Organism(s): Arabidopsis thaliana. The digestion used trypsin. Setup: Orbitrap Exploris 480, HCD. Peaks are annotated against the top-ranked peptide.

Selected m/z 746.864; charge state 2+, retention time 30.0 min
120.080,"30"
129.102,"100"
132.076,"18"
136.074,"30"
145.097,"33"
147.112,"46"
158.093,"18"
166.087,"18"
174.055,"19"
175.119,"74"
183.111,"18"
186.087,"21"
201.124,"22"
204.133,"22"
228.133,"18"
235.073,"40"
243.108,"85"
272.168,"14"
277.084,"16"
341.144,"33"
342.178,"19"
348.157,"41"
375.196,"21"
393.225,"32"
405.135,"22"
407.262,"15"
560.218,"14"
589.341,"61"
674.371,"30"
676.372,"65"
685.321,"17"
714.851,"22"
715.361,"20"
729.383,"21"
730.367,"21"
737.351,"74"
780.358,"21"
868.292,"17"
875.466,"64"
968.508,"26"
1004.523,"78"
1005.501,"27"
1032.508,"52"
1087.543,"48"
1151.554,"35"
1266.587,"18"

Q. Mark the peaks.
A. y1 +R = 175.119 | y3 +FA = 393.225 | y5 +PV = 589.341 | y6 +S = 676.372 | y8 +QA = 875.466 | y9 +E = 1004.523 | y10 +M[Oxidation] = 1151.554 | b3 +GGQ = 243.108 | b4 +V = 342.178 | y1-NH3 = 158.093 | imm(F) = 120.080

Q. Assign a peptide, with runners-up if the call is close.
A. GGQVM[Oxidation]EQASPVFAR, high, 99%

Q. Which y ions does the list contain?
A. y1, y3, y5, y6, y8, y9 and y10.

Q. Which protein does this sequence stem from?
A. Methionine--tRNA ligase, chloroplastic/mitochondrial (OVA1, Q9M2T9), residues 566 to 579 (other genes whose proteins hold it: 3).

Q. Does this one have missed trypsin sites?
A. No, none.